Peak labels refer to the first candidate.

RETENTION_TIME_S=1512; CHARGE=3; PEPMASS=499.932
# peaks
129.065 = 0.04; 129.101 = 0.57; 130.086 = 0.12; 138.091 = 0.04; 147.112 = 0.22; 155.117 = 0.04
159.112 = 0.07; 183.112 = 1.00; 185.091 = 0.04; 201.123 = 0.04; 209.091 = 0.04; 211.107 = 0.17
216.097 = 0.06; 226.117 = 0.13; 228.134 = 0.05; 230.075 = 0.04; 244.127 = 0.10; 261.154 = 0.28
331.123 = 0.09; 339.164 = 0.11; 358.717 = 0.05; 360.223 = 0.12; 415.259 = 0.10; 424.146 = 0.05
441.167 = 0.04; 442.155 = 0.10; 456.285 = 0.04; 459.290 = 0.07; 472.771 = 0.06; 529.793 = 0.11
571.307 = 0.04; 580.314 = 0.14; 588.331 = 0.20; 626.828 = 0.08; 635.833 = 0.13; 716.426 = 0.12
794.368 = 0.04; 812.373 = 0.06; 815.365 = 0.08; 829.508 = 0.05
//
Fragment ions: 147.11 y1; 261.15 y2; 360.22 y3; 459.29 y4; 588.33 y5; 716.43 y6; 358.72 y6(2+); 829.51 y7; 415.26 y7(2+); 472.77 y8(2+); 529.79 y9(2+); 580.31 y10(2+); 211.11 b2; 339.16 b3; 129.10 y1-18; 130.09 y1-17; 244.13 y2-17; 571.31 y5-17; 635.83 y11-17(2+); 183.11 a2; 216.10 internal-TN; 228.13 internal-VQ; 230.08 internal-ND; 331.12 internal-TND
Top candidate: (-18.01)-EVQTNDLKEVVNK 70%; or something else 30%
Precursor neutral mass: 1496.774 Da

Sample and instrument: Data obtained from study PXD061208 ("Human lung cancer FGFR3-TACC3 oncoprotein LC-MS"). The sample was prepared from Homo sapiens. The study looks for interaction partners that may mediate oncogenesis driven by the FGFR3-TACC3 fusion in lung cancer. FLAG immunoprecipitates from A549 cells expressing FGFR3 or one of two FGFR3-TACC3 fusion variants (FTS, FTL) were analysed by label-free quantitative proteomics. Sample details: strain: A549; material: cell lysate immunoprecipitate; extract: anti-FLAG immunoprecipitation. Cleaved with trypsin. How were the spectra acquired? On Orbitrap Exploris 480, using HCD.